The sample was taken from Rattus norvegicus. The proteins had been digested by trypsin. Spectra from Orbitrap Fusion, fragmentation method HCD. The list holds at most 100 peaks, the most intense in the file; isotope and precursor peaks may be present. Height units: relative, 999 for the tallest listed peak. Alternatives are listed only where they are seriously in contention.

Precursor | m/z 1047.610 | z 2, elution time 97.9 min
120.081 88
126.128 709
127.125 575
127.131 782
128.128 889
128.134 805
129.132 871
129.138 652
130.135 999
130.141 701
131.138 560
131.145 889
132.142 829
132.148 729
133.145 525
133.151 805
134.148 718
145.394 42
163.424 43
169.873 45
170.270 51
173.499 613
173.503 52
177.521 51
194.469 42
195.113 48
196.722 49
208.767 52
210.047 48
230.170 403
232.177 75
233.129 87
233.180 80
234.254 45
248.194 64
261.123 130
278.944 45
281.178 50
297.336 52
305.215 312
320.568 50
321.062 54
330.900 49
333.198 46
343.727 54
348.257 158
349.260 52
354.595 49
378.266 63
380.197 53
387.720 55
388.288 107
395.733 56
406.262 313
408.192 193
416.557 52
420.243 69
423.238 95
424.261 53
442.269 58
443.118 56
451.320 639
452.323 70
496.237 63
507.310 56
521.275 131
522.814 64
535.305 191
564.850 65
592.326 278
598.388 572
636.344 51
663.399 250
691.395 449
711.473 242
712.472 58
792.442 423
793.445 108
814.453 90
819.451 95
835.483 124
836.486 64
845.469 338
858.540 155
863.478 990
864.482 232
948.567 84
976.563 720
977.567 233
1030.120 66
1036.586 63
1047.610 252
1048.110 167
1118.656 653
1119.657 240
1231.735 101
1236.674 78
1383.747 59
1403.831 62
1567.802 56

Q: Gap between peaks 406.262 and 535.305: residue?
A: The spacing of 129.043 matches glutamate (E), whose residue mass is 129.043.

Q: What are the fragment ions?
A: 130.14 is tag reporter, 863.48 is b6, 128.13 is tag reporter, 131.15 is tag reporter, 129.13 is tag reporter, 132.14 is tag reporter, 128.13 is tag reporter, 133.15 is tag reporter, 127.13 is tag reporter, 132.15 is tag reporter, 976.56 is b7, 134.15 is tag reporter, 126.13 is tag reporter, 130.14 is tag reporter, 1118.66 is y6, 129.14 is tag reporter, 451.32 is y1, 127.13 is tag reporter, 598.39 is y2, 131.14 is tag reporter, 133.15 is tag reporter, 691.40 is b4, 792.44 is b5, 845.47 is b6-H2O, 406.26 is b1, 305.22 is cleaved tag, 592.33 is b3, 1047.61 is prec 2+, 663.40 is a4, 711.47 is y3, 1119.66 is y6 iso1, 977.57 is b7 iso1, 864.48 is b6 iso1, 408.19 is int(PYF), 535.31 is b2, 1048.11 is prec 2+ iso1, 858.54 is y4, 521.28 is int(LPYF), 261.12 is int(PY), 835.48 is a6, 793.45 is b5 iso1, 1231.74 is y7, 120.08 is imm F, 233.13 is int(PY-CO), 948.57 is a7, 1236.67 is b9, 452.32 is y1 iso1, 836.49 is a6 iso1, 378.27 is a1, 1403.83 is y9, 1383.75 is b10, 712.47 is y3 iso1, 507.31 is a2

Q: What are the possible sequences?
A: [TMTpro]-TEGVTALPYFLFK[TMTpro]
Confidence: very strong

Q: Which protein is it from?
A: Ubiquitin-like modifier-activating enzyme ATG7 (Atg7, Q641Y5), residues 186 to 198.

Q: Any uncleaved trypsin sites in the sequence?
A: Missed cleavages: none.